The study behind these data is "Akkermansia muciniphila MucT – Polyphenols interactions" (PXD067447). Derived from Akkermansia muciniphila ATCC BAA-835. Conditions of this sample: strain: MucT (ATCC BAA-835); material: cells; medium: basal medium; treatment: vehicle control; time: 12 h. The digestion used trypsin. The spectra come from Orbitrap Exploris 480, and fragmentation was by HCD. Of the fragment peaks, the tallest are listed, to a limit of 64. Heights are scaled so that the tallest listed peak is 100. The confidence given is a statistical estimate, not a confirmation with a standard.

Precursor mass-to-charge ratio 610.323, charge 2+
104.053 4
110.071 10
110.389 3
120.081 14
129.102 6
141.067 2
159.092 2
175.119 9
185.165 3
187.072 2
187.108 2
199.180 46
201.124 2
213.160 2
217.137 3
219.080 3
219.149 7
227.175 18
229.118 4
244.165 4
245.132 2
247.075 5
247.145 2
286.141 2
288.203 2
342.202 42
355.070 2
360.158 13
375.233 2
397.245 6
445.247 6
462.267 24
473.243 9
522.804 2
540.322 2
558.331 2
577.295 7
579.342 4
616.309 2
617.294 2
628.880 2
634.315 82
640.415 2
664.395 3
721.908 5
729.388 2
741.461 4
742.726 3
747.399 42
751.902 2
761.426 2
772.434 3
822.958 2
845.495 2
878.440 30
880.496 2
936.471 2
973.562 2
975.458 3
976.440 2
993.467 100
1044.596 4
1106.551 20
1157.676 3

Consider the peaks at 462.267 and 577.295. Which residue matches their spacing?
The residue matching the gap of 115.028 is aspartate (D), residue mass 115.027.

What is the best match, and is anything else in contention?
ILDMIGDSSIR (99%)

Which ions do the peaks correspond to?
y1+ = 175.12; y2+ = 288.20; y3+ = 375.23; y4+ = 462.27; y5+ = 577.30; y6+ = 634.32; y7+ = 747.40; y8+ = 878.44; y9+ = 993.47; y10+ = 1106.55; b2+ = 227.18; b3+ = 342.20; b4+ = 473.24; y6-H2O+ = 616.31; y6-NH3+ = 617.29; y7-H2O+ = 729.39; y9-H2O+ = 975.46; y9-NH3+ = 976.44; a2+ = 199.18; a4+ = 445.25; SI internal = 201.12; MI-CO internal = 217.14; DM-CO internal = 219.08; LD internal = 229.12; MI internal = 245.13; DM internal = 247.08; IGD internal = 286.14; LDM internal = 360.16; imm(M) = 104.05